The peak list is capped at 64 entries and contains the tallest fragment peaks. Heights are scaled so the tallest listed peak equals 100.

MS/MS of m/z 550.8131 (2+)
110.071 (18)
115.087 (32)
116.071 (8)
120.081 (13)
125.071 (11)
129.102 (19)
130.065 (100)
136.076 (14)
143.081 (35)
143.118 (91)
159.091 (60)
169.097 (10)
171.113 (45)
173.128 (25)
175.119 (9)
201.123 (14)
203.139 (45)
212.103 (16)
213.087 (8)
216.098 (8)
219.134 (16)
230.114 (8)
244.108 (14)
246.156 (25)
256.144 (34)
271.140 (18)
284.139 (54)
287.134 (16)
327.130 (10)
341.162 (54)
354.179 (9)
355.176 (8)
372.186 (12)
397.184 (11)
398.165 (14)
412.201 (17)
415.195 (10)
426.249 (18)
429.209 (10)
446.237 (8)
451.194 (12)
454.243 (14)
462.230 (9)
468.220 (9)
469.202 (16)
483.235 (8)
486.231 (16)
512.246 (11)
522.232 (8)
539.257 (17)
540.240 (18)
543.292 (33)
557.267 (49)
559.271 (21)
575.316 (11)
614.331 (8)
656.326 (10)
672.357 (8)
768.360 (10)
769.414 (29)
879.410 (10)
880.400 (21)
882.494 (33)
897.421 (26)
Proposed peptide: SLDKDPLLLS (0.65)
Neutral mass: 1099.612 Da
Annotated peaks: 173.128 is a2; 201.123 is b2; 219.134 is y2; 559.271 is b5; 656.326 is b6; 769.414 is b7; 882.494 is b8

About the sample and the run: The sample was sourced from Bos taurus. Sample details: material: rod outer segment membranes. The proteins underwent trypsin digestion. Run on Orbitrap Exploris 480, fragmented with HCD.